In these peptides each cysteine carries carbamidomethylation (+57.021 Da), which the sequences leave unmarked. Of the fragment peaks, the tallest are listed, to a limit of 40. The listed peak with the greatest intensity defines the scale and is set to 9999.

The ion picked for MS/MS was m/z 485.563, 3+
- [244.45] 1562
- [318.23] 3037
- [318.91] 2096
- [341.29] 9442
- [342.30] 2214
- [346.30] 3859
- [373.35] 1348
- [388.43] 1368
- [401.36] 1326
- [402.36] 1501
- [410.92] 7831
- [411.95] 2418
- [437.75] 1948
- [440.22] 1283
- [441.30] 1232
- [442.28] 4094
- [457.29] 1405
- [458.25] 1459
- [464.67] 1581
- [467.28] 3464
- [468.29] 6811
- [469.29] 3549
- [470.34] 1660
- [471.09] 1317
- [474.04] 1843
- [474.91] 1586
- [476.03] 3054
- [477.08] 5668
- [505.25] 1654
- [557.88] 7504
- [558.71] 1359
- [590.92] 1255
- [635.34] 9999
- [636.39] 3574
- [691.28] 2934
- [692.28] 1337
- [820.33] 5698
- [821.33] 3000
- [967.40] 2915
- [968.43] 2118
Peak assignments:
mz,ion
341.29,y3 +PPK
635.34,y5 +FF
318.23,y5^2+
476.03,y7^2+ +WE
505.25,b4
691.28,b5 +W
346.30,b5^2+
820.33,b6 +E
410.92,b6^2+
967.40,b7 +F
557.88,b8^2+ +F
636.39,y5 isotope
692.28,b5 isotope
821.33,b6 isotope
968.43,b7 isotope
Plausible peptides: {"FNNEWEFFPPK": "99%"}
Intensity explained: 55%
Cleavages seen: 5 of 10
Measured neutral mass: 1453.667 Da
Stretches of unproven order: F1-E4, P9-K11

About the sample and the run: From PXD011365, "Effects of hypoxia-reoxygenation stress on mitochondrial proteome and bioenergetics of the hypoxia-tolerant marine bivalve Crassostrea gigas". Source organism: Magallana gigas. Sample details: material: gill mitochondria; extract: phosphoprotein-enriched mitochondrial proteins. Protein digestion was performed with trypsin. MS2 resolution: low (0.5 m/z tolerance).